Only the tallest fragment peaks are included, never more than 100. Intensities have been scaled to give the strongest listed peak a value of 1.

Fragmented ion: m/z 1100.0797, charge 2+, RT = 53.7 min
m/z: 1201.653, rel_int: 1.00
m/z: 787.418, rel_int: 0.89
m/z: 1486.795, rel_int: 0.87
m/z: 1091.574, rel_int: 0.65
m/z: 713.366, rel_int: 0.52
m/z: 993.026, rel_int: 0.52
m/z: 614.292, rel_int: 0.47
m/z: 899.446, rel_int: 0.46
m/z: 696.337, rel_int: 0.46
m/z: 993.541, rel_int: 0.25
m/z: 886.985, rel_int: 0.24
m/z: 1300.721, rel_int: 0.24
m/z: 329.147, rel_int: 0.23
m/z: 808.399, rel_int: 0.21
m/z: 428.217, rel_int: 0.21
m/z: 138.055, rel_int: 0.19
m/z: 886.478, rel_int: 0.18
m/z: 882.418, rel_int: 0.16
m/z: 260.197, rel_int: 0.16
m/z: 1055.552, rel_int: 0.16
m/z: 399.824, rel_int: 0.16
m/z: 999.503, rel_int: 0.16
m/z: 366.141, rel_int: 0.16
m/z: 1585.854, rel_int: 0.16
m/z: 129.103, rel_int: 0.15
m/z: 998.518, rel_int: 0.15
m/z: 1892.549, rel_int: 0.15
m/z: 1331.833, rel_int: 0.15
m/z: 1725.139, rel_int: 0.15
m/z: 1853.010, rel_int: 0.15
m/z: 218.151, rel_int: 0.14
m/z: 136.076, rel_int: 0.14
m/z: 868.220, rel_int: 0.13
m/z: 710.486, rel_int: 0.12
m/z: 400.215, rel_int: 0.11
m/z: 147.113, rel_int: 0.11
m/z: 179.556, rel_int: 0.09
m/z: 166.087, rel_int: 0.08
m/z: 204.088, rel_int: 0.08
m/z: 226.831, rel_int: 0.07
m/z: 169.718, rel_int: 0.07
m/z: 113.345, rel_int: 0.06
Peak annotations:
y1 +K 147.11
y2 +A 218.15
y7 787.42
y11 1201.65
y12 +V 1300.72
y13 +W 1486.80
y14 +V 1585.85
y15++ +W 886.48
y17++ +NV 993.03
b3 +VN(deam)N 329.15
b4 +V 428.22
b5 +W 614.29
b6 +V 713.37
b7 +W 899.45
b8 +V 998.52
b9 +G 1055.55
y1-H2O 129.10
y16-H2O 1853.01
b6-NH3 696.34
b7-NH3 882.42
parent-NH3++ 1091.57
y15++ isotope 886.99
Shortlist:
- VN(deam)NVWVWVGTQKPLTEEAK | 85%
- VNN(deam)VWVWVGTQKPLTEEAK | 15%
Molecular formula: C101H155N25O30
Precursor error: +3.5 ppm
Species: Homo sapiens
Measured neutral mass: 2198.145 Da
Order not fixed by the main ion series: V1-N2, T10-K12, P13-E17

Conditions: The sample originates from Homo sapiens. Proteins were subjected to digestion with trypsin. Fragmentation was carried out by HCD.